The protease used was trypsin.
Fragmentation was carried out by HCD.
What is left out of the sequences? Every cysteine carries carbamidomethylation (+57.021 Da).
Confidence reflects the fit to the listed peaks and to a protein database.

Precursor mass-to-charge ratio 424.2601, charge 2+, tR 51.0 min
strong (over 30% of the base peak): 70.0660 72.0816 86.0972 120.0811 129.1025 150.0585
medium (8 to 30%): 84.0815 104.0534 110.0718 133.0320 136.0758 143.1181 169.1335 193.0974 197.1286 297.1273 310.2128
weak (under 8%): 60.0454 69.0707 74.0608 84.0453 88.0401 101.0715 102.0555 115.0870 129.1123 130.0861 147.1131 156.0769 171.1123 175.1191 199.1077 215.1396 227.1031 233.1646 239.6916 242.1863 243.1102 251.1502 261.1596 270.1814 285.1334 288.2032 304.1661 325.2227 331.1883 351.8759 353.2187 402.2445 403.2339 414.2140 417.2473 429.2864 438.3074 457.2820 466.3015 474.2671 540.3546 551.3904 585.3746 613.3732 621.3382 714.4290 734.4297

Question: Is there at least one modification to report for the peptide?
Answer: No.

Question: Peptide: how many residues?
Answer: A total of 7 residues.

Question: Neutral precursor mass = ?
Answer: 846.506 Da, from (m/z − 1.00728) × 2.

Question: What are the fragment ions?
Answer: immonium P 70.07; immonium V 72.08; immonium K-NH3 84.08; immonium L/I 86.10; immonium M 104.05; immonium F 120.08; y1 150.06; internal VP-CO 169.13; internal VP 197.13; internal FI-CO 233.16; b2 242.19; internal FI 261.16; internal IVP 310.21; b4 438.31; internal IVPF 457.28; b5 585.37

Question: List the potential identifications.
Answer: KIVPFIM
How sure: fairly high, 85%

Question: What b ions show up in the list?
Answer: b2, b4 and b5.

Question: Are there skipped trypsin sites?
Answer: Missed after K1; count 1.

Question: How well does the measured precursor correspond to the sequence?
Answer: The mass error is +2.3 ppm, as the calculated m/z is 424.2591.

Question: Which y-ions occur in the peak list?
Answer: y1.